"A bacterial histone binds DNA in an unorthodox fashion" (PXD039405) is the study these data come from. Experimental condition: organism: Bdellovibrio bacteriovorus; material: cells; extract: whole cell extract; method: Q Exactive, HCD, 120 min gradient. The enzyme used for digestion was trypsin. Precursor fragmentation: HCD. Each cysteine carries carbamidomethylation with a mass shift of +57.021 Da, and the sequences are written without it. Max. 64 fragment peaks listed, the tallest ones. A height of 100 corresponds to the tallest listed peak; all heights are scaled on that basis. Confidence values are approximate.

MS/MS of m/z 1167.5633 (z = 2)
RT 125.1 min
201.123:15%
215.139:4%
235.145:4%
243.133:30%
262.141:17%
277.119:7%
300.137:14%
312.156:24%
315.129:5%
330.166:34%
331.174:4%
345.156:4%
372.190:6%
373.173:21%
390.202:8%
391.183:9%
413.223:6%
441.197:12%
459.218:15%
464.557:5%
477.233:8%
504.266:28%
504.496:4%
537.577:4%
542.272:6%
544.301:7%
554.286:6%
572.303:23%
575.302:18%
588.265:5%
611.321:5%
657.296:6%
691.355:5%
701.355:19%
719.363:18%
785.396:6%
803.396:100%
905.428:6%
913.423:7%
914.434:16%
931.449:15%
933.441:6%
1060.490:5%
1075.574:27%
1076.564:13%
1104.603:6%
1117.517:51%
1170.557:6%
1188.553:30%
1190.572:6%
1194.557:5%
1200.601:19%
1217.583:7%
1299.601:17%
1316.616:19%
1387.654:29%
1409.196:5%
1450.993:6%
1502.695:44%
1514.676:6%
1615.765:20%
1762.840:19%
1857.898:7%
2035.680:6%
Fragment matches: y7 at 803.396, y10 at 1117.517, y14 at 1502.695, b3 at 330.166, b2 at 243.133, y11 at 1188.553, y13 at 1387.654, y4 at 504.266, b3-H2O at 312.156, b5 at 572.303, y3-H2O at 373.173, y15 at 1615.765, y12 at 1316.616, y16 at 1762.840, b6-H2O at 701.355, b6 at 719.363, y5 at 575.302, y12-NH3 at 1299.601, y2 at 262.141, y8-NH3 at 914.434, y8 at 931.449, SL internal at 201.123, PMA internal at 300.137, y3 at 391.183, LEF internal at 390.202, SLEF internal at 477.233, EF internal at 277.119, b11 at 1217.583, a5 at 544.301, LEF-H2O internal at 372.190, y11-H2O at 1170.557, y7-H2O at 785.396, PMAI internal at 413.223, b14-NH3 at 1514.676, b5-H2O at 554.286, y9 at 1060.490, DAQ internal at 315.129, a2 at 215.139
Assignment: IESLEFIDAQAGEQPMAIEDK
Match probability: 99%
PTMs: none
Calculated monoisotopic mass: 2333.1097 Da
Matched intensity: 78%
Bonds covered: 16 of 20
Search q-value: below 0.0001
Protein: Uncharacterized protein (Bd1240, Q6MNK8)
Protein positions: 125-145
Protein's organism: Bdellovibrio bacteriovorus
Residues whose order the peaks leave open: I1-E2, L4-E5, P15-M16, D20-K21